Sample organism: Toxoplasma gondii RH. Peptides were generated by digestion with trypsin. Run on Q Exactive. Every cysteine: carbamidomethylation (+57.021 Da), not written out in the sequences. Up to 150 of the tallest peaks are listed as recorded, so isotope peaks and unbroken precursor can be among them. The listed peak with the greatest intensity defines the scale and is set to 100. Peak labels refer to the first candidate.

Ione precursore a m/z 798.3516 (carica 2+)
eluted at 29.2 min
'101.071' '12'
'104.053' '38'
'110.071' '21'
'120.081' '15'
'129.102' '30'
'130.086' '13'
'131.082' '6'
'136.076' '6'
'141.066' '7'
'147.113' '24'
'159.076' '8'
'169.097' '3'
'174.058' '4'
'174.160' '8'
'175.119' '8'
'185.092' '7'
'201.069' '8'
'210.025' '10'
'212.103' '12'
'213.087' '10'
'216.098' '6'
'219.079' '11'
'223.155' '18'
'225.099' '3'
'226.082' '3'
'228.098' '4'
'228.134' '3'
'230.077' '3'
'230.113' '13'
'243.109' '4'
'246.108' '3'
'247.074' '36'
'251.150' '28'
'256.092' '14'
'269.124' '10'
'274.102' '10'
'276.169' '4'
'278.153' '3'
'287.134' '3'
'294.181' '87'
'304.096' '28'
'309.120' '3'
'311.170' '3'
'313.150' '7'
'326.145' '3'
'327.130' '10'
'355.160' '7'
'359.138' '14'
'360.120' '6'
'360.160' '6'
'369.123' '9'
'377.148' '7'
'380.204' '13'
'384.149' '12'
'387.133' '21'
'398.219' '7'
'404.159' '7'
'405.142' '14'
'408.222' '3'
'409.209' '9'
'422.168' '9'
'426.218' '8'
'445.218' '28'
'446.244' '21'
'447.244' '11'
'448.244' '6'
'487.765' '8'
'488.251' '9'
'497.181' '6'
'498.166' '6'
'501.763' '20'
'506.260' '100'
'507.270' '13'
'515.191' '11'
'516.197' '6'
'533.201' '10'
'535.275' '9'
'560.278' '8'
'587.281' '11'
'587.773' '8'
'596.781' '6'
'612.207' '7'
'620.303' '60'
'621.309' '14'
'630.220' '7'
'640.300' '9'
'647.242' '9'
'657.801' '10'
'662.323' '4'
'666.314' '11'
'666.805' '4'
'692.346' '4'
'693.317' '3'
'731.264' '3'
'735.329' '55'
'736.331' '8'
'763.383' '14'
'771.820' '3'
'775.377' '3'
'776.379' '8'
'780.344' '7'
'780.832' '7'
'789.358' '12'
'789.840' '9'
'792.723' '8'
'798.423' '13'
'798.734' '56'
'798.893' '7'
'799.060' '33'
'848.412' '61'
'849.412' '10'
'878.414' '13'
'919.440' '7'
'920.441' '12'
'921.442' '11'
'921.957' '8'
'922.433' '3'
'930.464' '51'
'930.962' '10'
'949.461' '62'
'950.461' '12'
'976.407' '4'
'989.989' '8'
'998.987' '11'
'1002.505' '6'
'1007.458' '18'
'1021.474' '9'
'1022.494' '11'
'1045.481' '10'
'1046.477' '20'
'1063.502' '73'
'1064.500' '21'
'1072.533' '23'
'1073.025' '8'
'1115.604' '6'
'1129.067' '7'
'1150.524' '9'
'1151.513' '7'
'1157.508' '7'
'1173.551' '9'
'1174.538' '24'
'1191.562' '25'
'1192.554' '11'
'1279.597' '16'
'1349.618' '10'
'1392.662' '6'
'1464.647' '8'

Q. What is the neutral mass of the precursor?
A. Subtract 1.00728 from the m/z and multiply the result by 2: 1594.689 Da.

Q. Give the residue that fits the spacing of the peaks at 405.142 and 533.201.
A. A gap of 128.059 fits glutamine (Q), residue mass 128.059.

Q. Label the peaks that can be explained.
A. immonium Q = 101.071; immonium M = 104.053; immonium F = 120.081; y1-18 = 129.102; y1-17 = 130.086; internal-GT-28 = 131.082; internal-GT-18 = 141.066; y1 = 147.113; internal-GT = 159.076; internal-PD-28 = 185.092; internal-NP = 212.103; internal-PD = 213.087; internal-NT = 216.098; a2 = 219.079; internal-DN = 230.077; internal-TQ = 230.113; internal-QN = 243.109; b2 = 247.074; internal-DGT-18 = 256.092; internal-GTQ-18 = 269.124; internal-DGT = 274.102; y2-18 = 276.169; internal-GTQ = 287.134; y2 = 294.181; b3 = 304.096; internal-DNP = 327.130; a4 = 377.148; b4-18 = 387.133; b4 = 405.142; y3 = 409.209; y4-18 = 488.251; y4 = 506.260; b5-18 = 515.191; b5-18 isotope = 516.197; b5 = 533.201; y10-18^2 = 587.281; y10-17^2 = 587.773; y5 = 620.303; b6-17 = 630.220; b6 = 647.242; y12-18^2 = 666.314; y12-17^2 = 666.805; b7-17 = 731.264; y6 = 735.329; y6 isotope = 736.331; precursor-17^2 = 789.840; y7 = 848.412; y7 isotope = 849.412; y8 = 949.461; y8 isotope = 950.461; b9 = 976.407; y9-17 = 1046.477; y9 = 1063.502; y9 isotope = 1064.500; y10-18 = 1173.551; y10-17 = 1174.538; y10 = 1191.562; y12 = 1349.618; y13 = 1464.647

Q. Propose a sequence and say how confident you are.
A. MDGTQNTLDNPDFK [confident, 99%]
Likely interfering peptide: HLFHPEQLISGKEDAANNFAR, charge 3, m/z 798.74; its peaks: y1 = 175.119; b2 = 251.150; b3 = 398.219; y4 = 507.270; b4 = 535.275; y5 = 621.309; y6 = 692.346; y7 = 763.383; y8 = 878.414; y9 = 1007.458; b9 = 1115.604; y12 = 1279.597